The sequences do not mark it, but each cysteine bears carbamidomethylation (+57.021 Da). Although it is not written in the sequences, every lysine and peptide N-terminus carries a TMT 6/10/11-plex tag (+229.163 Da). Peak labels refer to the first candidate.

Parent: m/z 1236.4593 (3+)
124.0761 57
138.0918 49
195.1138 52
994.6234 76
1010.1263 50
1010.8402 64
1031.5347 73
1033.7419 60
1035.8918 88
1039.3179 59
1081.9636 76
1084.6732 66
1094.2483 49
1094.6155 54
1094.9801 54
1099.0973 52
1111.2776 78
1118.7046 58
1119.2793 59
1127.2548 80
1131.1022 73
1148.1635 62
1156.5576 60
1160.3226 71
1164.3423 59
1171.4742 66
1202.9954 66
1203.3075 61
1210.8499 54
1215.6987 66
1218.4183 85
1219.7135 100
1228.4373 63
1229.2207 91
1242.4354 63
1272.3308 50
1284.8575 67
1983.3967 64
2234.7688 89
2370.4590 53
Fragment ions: -
Possible sequences: none found
Observed mass: 3706.356 Da

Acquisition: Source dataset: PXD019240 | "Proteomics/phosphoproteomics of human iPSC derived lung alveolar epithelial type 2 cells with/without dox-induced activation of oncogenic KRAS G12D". Organism(s): Homo sapiens. Sample details: strain: iPSC line with NKX2-1 GFP and SFTPC tdTomato reporters; material: iPSC-derived alveolar epithelial type 2 cells; genotype: doxycycline-inducible KRAS G12D in AAVS1; extract: whole proteome; tmt mix: doxycycline vs vehicle. enzyme=trypsin. Tandem mass spectra were obtained on Q Exactive HF-X. Fragment m/z values are singly charged equivalents where a charge could be assigned, and as recorded otherwise.